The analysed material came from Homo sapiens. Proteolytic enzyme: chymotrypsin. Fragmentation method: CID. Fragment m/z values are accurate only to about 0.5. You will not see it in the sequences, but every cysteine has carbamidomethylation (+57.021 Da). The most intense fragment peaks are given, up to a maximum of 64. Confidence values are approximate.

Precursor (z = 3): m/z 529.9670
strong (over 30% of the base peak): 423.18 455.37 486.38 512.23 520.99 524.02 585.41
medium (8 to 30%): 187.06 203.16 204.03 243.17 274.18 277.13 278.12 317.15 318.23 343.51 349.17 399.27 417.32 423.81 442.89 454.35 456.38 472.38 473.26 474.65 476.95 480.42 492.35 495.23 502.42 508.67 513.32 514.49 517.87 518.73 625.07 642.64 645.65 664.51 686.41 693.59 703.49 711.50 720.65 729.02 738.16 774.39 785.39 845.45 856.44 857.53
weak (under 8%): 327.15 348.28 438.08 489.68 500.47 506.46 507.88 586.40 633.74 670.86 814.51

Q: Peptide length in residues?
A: A total of 13 residues.

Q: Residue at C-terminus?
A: Leucine or isoleucine, i.e. L/I.

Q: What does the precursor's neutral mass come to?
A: A neutral mass of 1586.879 Da follows from (m/z − 1.00728) × 3.

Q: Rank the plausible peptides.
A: {"RFPALTQEQKKEL": 0.99}

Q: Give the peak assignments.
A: 243.17 = y2-H2O+ | 454.35 = b4-H2O+ | 472.38 = b8++ or b4+ | 486.38 = b12+++ | 502.42 = y8++ | 524.02 = p-H2O+++ | 585.41 = b5+ | 586.40 = b5+ isotope | 664.51 = b11++ | 686.41 = b6+ | 729.02 = b12++ | 774.39 = y6+ | 814.51 = b7+

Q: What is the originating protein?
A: Fructose-bisphosphate aldolase B (ALDOB, P05062), residues 4 to 16.